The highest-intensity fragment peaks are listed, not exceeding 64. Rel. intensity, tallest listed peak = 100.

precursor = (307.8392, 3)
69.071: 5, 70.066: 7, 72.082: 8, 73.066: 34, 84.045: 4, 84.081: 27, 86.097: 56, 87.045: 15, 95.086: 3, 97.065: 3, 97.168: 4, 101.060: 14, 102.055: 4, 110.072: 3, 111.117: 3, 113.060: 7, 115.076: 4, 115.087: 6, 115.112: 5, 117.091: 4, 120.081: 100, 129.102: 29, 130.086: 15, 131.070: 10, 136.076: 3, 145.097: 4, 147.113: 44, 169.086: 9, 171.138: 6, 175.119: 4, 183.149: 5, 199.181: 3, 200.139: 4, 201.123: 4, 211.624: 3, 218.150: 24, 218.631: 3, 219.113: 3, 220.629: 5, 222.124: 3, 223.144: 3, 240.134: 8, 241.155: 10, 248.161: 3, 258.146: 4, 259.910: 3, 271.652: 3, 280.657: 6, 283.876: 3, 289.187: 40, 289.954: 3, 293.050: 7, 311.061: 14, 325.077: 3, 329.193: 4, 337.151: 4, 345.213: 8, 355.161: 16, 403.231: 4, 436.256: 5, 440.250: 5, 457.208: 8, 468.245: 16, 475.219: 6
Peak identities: {"84.045": "imm E-18", "84.081": "imm K-17", "86.097": "imm L/I", "102.055": "a1", "120.081": "imm F", "129.102": "y1-18", "130.086": "y1-17", "145.097": "y3(2+)", "147.113": "y1", "200.139": "y2-18", "201.123": "y2-17", "218.150": "y2", "218.631": "y4(2+)", "219.113": "internal-FA", "240.134": "b2-18", "258.146": "b2", "289.187": "y3", "355.161": "b3-18", "436.256": "y4", "468.245": "b4-18"}
Candidates, best first:
1. EKDLFAAK (99%)
Modified residues: none
Elemental formula: C42H68N10O13
Matched intensity: 60%
Bond coverage: 5 of 7
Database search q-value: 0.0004
Protein's organism: Drosophila melanogaster
Observed mass: 920.496 Da

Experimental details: The sample is from Drosophila melanogaster. S2R+ cells depleted by dsRNA over 6 days, MG132 for 6 h before RIPA lysis; SILAC heavy/light lysates mixed 1:1, in-gel trypsin digestion, C18 StageTips; LC-MS/MS on Q Exactive Plus, MaxQuant quantification. Experimental condition: strain: S2R+; material: cells; genotype: control knockdown (lacZ dsRNA). The protease used was trypsin. The instrument was Q Exactive Plus, and the fragmentation method was HCD.